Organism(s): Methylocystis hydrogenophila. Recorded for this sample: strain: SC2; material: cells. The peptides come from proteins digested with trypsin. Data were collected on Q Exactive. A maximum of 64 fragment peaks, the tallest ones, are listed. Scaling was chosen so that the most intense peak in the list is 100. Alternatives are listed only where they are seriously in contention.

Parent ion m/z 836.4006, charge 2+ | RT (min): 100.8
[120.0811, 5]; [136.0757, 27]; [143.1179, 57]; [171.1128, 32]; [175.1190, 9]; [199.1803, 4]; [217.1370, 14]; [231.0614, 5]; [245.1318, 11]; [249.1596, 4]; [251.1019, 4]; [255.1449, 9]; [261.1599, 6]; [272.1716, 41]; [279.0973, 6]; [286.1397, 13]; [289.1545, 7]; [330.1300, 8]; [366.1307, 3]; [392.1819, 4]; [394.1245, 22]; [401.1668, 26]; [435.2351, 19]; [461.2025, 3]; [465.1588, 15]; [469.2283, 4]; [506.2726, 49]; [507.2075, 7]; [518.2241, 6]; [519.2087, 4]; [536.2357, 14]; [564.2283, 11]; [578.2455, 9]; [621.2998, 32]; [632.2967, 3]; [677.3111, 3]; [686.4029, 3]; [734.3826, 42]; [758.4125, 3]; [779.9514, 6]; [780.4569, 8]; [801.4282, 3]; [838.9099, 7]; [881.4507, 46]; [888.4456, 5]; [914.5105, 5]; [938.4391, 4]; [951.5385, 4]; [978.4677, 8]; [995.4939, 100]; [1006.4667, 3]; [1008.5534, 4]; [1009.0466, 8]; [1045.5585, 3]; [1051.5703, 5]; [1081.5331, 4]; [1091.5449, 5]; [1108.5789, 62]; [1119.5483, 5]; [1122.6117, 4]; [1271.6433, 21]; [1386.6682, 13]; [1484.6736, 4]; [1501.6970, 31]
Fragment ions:
120.0811 → Imm-F
136.0757 → Imm-Y
143.1179 → a2
171.1128 → b2
175.1190 → y1
231.0614 → internal DD
251.1019 → internal DY-CO
255.1449 → y2-NH3
261.1599 → internal FL
272.1716 → y2
279.0973 → internal DY
286.1397 → b3
330.1300 → internal VDD
392.1819 → internal DYL
394.1245 → internal DDY
401.1668 → b4
435.2351 → y3
506.2726 → y4
507.2075 → internal DDYL
536.2357 → a5
564.2283 → b5
621.2998 → y5
677.3111 → b6
734.3826 → y6
881.4507 → y7
978.4677 → y8-NH3
995.4939 → y8
1091.5449 → y9-NH3
1108.5789 → y9
1271.6433 → y10
1386.6682 → y11
1484.6736 → y12-NH3
1501.6970 → y12
Proposed peptides:
1. AVDDYLNFLDAYPR (0.99)
Mods: none
Calculated monoisotopic mass: 1670.7940 Da
Precursor error: -4.4 ppm
Bond coverage: 12 of 13
Order not shown by the fragments: A1-V2